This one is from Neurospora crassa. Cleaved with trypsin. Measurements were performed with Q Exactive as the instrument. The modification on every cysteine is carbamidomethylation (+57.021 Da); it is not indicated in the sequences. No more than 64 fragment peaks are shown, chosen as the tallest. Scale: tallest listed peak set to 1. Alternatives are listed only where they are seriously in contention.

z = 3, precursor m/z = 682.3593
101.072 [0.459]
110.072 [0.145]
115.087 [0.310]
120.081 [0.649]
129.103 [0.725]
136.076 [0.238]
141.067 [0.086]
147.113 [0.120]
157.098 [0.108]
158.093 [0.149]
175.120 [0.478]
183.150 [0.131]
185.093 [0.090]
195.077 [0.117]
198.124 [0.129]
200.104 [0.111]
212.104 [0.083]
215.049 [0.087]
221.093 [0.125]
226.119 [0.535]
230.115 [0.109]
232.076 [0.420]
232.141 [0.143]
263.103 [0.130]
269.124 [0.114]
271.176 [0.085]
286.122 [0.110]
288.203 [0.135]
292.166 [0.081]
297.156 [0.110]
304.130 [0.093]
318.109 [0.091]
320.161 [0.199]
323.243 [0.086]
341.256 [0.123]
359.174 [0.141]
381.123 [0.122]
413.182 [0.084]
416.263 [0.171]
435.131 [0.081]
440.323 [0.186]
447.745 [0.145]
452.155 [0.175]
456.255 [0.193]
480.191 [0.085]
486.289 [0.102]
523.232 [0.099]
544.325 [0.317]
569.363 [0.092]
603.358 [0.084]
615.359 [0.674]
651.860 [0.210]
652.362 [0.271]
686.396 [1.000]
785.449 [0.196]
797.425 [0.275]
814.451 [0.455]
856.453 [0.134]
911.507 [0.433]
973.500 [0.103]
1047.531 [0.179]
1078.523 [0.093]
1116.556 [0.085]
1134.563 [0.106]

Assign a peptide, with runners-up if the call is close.
KLVVETDFDSPQAAQQIR (0.99)

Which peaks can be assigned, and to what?
imm(Q) (101.072), imm(F) (120.081), internal-SP-CO (157.098), y1-NH3 (158.093), y1 (175.120), internal-SP (185.093), internal-PQ-CO (198.124), internal-QA (200.104), internal-PQ (226.119), internal-DF (263.103), y2-NH3 (271.176), y2 (288.203), internal-PQA (297.156), b3-H2O (323.243), b3 (341.256), y3 (416.263), b4 (440.323), y8-NH3 2+ (447.745), y8 2+ (456.255), y4 (544.325), b5 (569.363), y5 (615.359), y6 (686.396), b7 (785.449), y7-NH3 (797.425), y7 (814.451), y8 (911.507), b9 (1047.531), b10-H2O (1116.556), b10 (1134.563)

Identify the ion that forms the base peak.
The annotation at m/z 686.396 is y6, which stands for the last 6 residues (AAQQIR), charge 1+.

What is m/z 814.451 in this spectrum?
The signal at m/z 814.451 is annotated y7: the last 7 residues (QAAQQIR), charge 1+.